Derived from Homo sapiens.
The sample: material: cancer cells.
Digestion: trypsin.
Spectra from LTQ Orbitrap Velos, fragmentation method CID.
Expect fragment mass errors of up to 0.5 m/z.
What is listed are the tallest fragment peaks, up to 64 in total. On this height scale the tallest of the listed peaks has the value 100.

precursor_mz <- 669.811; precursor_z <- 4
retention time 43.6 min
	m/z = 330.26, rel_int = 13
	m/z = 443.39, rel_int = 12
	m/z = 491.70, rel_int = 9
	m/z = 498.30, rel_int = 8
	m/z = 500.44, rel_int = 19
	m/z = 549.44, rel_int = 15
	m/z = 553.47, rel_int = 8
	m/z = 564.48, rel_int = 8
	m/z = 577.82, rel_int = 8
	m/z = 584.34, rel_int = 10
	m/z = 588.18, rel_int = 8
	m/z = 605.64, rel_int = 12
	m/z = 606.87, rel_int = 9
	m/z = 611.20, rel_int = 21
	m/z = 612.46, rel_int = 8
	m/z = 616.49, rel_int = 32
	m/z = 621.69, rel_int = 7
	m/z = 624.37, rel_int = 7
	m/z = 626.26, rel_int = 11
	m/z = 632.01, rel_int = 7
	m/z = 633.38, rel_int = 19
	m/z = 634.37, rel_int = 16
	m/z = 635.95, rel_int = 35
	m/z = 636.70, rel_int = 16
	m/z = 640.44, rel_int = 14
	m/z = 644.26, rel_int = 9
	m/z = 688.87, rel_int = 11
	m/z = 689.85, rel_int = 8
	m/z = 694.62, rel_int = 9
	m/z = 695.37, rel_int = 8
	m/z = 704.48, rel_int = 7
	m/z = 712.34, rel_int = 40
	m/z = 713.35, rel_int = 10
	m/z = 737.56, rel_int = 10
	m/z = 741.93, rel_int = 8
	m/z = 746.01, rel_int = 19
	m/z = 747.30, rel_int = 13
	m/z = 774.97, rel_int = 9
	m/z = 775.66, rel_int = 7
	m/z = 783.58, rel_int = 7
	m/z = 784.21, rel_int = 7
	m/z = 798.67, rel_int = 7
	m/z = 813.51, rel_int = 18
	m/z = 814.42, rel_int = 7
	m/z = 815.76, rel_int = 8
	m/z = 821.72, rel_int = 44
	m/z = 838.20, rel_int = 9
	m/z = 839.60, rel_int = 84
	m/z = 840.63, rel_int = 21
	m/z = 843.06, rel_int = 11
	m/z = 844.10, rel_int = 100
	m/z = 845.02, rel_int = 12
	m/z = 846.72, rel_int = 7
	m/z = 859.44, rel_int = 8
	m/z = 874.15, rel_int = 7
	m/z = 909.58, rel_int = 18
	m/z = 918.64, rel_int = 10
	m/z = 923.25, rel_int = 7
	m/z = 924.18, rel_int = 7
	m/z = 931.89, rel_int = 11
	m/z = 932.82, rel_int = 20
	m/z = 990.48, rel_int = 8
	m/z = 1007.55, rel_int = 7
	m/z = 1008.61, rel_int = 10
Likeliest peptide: no peptide assigned
Measured neutral mass: 2675.215 Da